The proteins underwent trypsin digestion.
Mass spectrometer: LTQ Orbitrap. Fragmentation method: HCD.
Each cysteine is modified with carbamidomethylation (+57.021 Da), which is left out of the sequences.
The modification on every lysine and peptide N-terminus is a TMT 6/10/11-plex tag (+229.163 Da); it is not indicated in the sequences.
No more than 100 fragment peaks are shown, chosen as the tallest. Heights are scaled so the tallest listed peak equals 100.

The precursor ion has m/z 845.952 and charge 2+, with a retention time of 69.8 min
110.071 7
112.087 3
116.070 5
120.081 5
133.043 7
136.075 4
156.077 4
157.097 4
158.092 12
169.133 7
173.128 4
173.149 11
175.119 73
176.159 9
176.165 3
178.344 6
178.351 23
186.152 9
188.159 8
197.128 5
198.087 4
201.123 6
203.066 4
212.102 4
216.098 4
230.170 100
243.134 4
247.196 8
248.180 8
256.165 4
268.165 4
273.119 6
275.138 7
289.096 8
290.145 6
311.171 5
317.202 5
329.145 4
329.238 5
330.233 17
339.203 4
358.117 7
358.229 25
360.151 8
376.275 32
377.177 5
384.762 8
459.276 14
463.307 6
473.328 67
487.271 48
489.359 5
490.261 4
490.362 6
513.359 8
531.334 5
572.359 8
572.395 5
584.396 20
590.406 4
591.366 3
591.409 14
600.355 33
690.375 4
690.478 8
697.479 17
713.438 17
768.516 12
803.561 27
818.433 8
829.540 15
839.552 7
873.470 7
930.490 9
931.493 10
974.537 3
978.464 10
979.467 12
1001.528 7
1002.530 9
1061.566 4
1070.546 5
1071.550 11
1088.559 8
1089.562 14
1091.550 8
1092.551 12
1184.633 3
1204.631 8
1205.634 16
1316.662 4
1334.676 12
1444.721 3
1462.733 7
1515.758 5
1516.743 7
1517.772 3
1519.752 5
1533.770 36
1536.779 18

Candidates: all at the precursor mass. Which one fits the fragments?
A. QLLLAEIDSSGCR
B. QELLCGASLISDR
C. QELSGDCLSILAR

Final answer: B, QELLCGASLISDR. The counts of b and y ions that match are 5 for A, 17 for B and 6 for C.

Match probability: 99%
Peak identities: imm(R-NH3) = 112.087 | imm(C(cam)) = 133.043 | y1-NH3 = 158.092 | y1 = 175.119 | GAS-H2O internal = 198.087 | GAS internal = 216.098 | intact tag = 230.170 | y2-NH3 = 273.119 | CGA internal = 289.096 | y2 = 290.145 | a1 = 330.233 | b1 = 358.229 | y3-NH3 = 360.151 | y3 = 377.177 | a2 = 459.276 | b2 = 487.271 | y4 = 490.261 | a3 = 572.359 | b3 = 600.355 | y6 = 690.375 | b4 = 713.438 | y8 = 818.433 | b5 = 873.470 | b6 = 930.490 | b6 iso1 = 931.493 | y9 = 978.464 | y9 iso1 = 979.467 | b7 = 1001.528 | b8-H2O = 1070.546 | b8 = 1088.559 | y10 = 1091.550 | y11 = 1204.631